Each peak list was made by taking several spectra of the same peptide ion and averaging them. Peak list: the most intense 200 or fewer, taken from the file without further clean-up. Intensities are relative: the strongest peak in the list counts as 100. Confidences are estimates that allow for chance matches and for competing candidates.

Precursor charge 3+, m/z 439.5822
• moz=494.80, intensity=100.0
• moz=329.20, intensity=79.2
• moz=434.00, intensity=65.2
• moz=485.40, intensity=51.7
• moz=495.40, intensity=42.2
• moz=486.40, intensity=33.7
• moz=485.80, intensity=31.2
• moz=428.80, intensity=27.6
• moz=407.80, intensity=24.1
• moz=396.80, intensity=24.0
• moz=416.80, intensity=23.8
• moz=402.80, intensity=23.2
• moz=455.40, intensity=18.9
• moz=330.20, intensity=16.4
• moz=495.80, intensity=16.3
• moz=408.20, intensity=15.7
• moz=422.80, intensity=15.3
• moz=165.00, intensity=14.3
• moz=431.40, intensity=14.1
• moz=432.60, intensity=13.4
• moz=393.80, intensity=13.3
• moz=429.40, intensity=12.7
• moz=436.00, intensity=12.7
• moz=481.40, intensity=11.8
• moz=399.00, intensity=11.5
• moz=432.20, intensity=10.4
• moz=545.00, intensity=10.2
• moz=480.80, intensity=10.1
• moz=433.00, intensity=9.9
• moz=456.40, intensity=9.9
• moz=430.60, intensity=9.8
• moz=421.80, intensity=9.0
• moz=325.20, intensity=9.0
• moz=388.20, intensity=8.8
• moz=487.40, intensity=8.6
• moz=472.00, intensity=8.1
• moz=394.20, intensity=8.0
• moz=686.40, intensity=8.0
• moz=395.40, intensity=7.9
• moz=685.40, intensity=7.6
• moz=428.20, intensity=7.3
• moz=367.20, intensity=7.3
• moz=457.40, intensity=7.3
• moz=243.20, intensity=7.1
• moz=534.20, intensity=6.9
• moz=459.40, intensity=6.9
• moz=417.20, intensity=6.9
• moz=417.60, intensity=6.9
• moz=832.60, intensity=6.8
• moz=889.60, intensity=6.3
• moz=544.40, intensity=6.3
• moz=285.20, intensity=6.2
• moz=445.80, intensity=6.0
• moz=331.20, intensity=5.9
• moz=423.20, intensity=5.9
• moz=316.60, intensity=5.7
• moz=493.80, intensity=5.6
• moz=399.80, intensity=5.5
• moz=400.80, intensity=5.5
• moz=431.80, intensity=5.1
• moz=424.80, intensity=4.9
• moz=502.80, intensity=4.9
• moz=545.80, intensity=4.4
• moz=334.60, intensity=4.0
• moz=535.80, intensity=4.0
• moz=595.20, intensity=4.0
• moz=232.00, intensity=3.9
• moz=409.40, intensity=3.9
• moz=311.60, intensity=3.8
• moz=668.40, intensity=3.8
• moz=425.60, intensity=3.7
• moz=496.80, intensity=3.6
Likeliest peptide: KLNVETFGVPGR (99%)
Molecular formula: C59H97N17O17; Backbone bonds with an ion: 6 of 11; Order taken from the database: K1-N3, E5-T6, P10-R12
Interpreted peaks: 329.20 y3+ | 407.80 b7-H2O++ | 416.80 b7++ | 428.20 y4+ | 434.00 p-H2O+++ | 455.40 b4+ | 481.40 y9++ | 485.40 y5+ | 494.80 b9++ | 685.40 b6+ | 832.60 b7+ | 889.60 b8+

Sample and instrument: Species of origin: Danio rerio. Fragmentation used: CID. Low-resolution MS/MS; allow 0.5 m/z on fragment masses.